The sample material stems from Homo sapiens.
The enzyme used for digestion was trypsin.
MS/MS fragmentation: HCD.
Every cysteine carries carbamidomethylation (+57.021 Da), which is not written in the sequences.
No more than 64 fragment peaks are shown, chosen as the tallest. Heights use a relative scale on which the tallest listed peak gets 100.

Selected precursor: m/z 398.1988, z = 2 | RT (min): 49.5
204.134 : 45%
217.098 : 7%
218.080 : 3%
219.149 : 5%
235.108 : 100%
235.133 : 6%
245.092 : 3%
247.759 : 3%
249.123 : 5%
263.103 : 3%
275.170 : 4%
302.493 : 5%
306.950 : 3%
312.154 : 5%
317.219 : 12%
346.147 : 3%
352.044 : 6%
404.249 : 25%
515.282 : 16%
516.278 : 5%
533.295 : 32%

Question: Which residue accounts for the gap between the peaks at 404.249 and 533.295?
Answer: The two peaks differ by 129.046; this matches glutamate (E), residue mass 129.043.

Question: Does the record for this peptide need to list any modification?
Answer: No reportable modification.

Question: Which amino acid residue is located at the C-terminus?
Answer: Residue: lysine (K).

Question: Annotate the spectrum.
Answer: [(204.134, "y2 +GK"), (317.219, "y3 +L"), (404.249, "y4 +S"), (533.295, "y5 +E"), (263.103, "b2 +DF"), (515.282, "y5-H2O"), (245.092, "b2-H2O"), (235.108, "a2")]

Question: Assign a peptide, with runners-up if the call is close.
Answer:
1. DFESLGK	secure

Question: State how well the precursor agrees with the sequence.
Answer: Expected m/z 398.1978; deviation +2.5 ppm.

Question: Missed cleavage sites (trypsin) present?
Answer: Zero.